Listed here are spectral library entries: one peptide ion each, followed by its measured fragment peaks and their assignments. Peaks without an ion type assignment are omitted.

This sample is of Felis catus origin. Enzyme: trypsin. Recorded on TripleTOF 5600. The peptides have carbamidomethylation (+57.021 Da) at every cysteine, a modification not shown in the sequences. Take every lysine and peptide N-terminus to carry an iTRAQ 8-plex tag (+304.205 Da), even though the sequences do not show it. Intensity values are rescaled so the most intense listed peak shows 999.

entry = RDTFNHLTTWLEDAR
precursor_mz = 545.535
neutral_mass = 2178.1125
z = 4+
mz	I	Ion
110.072	999	immonium H
158.093	169	y1-NH3
159.092	610	immonium W
175.121	233	y1
229.130	121	y2-NH3
246.158	958	y2
305.214	129	intact tag
361.185	171	y3
461.307	96	b1
490.229	221	y4
529.763	64	b6-NH3(2+)
559.303	96	b2-NH3
576.342	100	b2
603.313	327	y5
789.375	65	y6
796.464	74	a4
824.443	112	b4
890.437	158	y7
910.509	117	a5
921.478	125	b5-NH3
938.501	632	b5
991.481	218	y8
1047.564	273	a6
1075.540	361	b6
Match confidence: 0.99

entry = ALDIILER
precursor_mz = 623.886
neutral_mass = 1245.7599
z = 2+
mz	I	Ion
158.091	56	y1-NH3
175.119	265	y1
305.212	194	intact tag
376.249	209	b1
400.212	63	y3-NH3
604.364	158	b3
643.420	141	y5
717.436	56	b4
758.448	47	y6
830.532	47	b5
871.521	77	y7
1246.767	999	precursor
Match confidence: 0.99

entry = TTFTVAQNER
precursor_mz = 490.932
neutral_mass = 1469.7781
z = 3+
mz	I	Ion
175.118	938	y1
176.124	314	y1+i
304.166	358	y2
305.211	383	intact tag
401.184	269	y3-NH3
418.204	403	y3
489.291	762	b2-H2O
507.298	807	b2
546.262	922	y4
617.303	815	y5
626.370	371	a3
716.359	999	y6
755.414	404	b4
817.424	358	y7
818.431	371	y7+i
Match confidence: 0.99